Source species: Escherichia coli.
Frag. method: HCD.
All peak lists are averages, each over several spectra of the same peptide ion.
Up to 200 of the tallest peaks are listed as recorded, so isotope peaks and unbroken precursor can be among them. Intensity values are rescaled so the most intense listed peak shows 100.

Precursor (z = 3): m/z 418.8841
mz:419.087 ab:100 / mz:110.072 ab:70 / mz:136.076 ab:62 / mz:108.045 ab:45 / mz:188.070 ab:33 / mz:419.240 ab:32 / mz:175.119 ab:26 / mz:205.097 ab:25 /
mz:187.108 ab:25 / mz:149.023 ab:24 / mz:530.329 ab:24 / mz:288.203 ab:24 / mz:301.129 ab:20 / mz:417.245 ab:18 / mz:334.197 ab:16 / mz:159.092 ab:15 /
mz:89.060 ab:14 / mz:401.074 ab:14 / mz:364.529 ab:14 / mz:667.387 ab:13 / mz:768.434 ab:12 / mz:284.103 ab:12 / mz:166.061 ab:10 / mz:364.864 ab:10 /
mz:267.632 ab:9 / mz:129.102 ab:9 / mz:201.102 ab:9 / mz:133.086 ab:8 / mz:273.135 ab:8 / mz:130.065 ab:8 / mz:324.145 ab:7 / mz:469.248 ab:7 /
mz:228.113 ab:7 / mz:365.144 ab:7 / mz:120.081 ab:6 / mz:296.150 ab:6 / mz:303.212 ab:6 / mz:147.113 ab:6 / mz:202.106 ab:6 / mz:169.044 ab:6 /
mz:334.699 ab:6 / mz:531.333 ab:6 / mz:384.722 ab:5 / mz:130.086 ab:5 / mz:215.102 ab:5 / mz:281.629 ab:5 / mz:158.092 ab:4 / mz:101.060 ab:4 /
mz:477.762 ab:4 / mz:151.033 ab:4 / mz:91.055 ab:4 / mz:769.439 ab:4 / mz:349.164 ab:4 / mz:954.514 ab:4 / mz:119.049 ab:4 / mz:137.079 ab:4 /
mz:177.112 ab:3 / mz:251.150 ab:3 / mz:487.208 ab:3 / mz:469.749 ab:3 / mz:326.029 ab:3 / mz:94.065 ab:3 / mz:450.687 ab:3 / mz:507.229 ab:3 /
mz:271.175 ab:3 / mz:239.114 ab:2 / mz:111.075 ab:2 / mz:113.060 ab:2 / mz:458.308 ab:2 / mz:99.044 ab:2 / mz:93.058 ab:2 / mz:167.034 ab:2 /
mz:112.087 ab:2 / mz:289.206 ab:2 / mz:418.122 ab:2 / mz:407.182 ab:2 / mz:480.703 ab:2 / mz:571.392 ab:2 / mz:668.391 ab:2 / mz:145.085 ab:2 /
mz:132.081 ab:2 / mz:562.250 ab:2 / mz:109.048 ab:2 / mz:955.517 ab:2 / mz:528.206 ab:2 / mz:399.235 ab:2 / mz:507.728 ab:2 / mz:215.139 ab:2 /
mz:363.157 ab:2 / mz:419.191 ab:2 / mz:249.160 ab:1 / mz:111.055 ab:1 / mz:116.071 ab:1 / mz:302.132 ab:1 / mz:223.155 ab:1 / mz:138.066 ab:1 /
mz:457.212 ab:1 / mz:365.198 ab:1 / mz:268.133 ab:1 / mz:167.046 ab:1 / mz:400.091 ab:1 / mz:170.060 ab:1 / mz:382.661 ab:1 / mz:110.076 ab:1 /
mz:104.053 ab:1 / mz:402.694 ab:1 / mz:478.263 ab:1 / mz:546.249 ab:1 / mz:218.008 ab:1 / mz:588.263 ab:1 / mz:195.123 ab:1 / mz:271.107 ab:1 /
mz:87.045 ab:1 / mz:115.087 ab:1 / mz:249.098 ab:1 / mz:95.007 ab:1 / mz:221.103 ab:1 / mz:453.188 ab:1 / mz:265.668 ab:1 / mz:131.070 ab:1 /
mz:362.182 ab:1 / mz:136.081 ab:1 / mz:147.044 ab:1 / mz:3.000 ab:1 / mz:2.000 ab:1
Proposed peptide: YHWTHLELR
Estimated probability: 99%
Other contenders: none
Modified residues: none
Chemical formula: C59H83N17O14
Share of listed intensity explained: 44%
Cleavages seen: 8 of 8
Protein: Uronate isomerase (uxaC, P0A8G3)
Ions assigned: y1 (175.12) | y2 (288.20) | y3 (417.25) | y4 (530.33) | y4(2+) (265.67) | y5 (667.39) | y5(2+) (334.20) | y6 (768.43) | y6(2+) (384.72) | y7 (954.51) | y7(2+) (477.76) | y8(3+) (364.53) | b2 (301.13) | b3 (487.21) | b5(2+) (363.16) | y1-NH3 (158.09) | y2-NH3 (271.18) | y3-H2O (399.24) | y7-NH3(2+) (469.25) | a2 (273.14) | internal TH-H2O (221.10) | internal HL-CO (223.16) | internal TH (239.11) | internal HL (251.15) | internal HW-CO (296.15) | internal HW (324.15) | internal HWTH (562.25) | Imm-H (110.07) | Imm-R-NH3 (112.09) | Imm-Y (136.08) | Imm-W (159.09) | Imm-H+i (111.08) | Imm-Y+i (137.08) | y2+i (289.21) | b2+i (302.13) | y5(2+)+i (334.70) | y8(3+)+i (364.86) | y8(3+)+2i (365.20) | y7-NH3(2+)+i (469.75) | y7(2+)+i (478.26) | y4+i (531.33) | y5+i (668.39) | y6+i (769.44) | y7+i (955.52)